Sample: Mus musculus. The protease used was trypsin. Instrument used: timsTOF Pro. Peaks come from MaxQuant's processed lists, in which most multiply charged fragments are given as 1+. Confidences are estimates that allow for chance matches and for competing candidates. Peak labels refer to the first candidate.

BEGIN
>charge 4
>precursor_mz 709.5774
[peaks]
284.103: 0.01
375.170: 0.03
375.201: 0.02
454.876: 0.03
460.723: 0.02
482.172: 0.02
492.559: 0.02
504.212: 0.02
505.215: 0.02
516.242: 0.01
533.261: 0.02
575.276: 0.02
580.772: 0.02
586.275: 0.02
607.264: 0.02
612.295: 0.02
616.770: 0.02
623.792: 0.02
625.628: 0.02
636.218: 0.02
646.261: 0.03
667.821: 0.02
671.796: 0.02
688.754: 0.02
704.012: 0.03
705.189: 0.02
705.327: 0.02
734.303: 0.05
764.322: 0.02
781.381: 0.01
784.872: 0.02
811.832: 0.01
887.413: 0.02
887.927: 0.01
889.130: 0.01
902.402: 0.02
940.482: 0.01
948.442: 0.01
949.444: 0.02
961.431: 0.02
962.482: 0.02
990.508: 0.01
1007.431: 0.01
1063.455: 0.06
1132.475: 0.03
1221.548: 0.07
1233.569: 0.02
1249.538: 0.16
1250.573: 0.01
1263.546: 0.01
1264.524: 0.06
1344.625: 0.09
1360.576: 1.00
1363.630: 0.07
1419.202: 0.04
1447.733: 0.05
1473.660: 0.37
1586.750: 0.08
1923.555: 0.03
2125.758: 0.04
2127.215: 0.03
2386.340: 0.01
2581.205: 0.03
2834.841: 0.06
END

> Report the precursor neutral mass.
2834.280 Da, from (m/z − 1.00728) × 4.

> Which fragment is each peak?
375.201 → y3 +EAR
575.276 → y5 +EA
1263.546 → y11
1360.576 → y12 +P
1473.660 → y13 +L
1586.750 → y14 +I
375.170 → b3 +MDK
504.212 → b4 +E
734.303 → b6 +ET
948.442 → b7 +K[hydroxyisobutyryl]
1063.455 → b8 +D
1249.538 → b9 +W
454.876 → b10+++ +I
887.927 → b14++
671.796 → y12-H2O++
784.872 → y14-H2O++
616.770 → b9-NH3++
1344.625 → b10-H2O
1221.548 → a9
705.327 → p-NH3++++
516.242 → int K[hydroxyisobutyryl]DW

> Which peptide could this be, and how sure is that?
MDKEETK[hydroxyisobutyryl]DWILPSDYDHAEAEAR - fairly confident, 90%